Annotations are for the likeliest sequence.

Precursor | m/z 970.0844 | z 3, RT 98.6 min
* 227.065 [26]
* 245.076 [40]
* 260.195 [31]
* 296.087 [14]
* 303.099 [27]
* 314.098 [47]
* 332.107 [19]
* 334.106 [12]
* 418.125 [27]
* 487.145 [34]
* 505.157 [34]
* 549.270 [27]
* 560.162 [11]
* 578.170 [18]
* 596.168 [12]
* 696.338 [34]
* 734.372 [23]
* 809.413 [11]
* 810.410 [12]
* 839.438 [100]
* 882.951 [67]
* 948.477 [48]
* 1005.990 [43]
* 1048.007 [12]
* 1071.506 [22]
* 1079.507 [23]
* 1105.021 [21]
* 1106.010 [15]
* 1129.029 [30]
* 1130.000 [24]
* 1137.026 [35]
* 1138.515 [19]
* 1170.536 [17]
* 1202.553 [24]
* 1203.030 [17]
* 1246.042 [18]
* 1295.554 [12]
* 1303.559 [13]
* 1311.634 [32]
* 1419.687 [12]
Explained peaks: y2 +LK at 260.20, y5 +GCE at 549.27, y6 +F at 696.34, y7 +L at 809.41, y11 at 1311.63, y12++ +R at 734.37, y14++ +PL at 839.44, y15++ +S at 882.95, y16++ +M at 948.48, y17++ +D at 1005.99, y18++ +M[+15.9949] at 1079.51, y19++ +D at 1137.03, y20++ +M at 1202.55, y21++ +S at 1246.04, y22++ +D at 1303.56, b2 +[+42.0106]-ME at 303.10, b3 +D at 418.13, b4 +S at 505.16, y19-CH4SO++ at 1105.02, y20-CH4SO++ at 1170.54, b4-H2O at 487.15, internal ED-H2O at 227.07, internal ED at 245.08, internal EDS-H2O at 314.10, internal EDS at 332.11, internal DSM at 334.11, y7 13C at 810.41
Sequence: [+42.0106]-MEDSMDM[+15.9949]DMSPLRPQNYLFGCELK - 0.70 or [+42.0106]-MEDSM[+15.9949]DMDMSPLRPQNYLFGCELK - 0.25
Observed mass: 2907.231 Da

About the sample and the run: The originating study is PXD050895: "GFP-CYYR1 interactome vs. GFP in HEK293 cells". The sample under study is from Homo sapiens. Proteolytic enzyme: trypsin. Fragmentation by HCD; spectra measured on Q Exactive HF-X.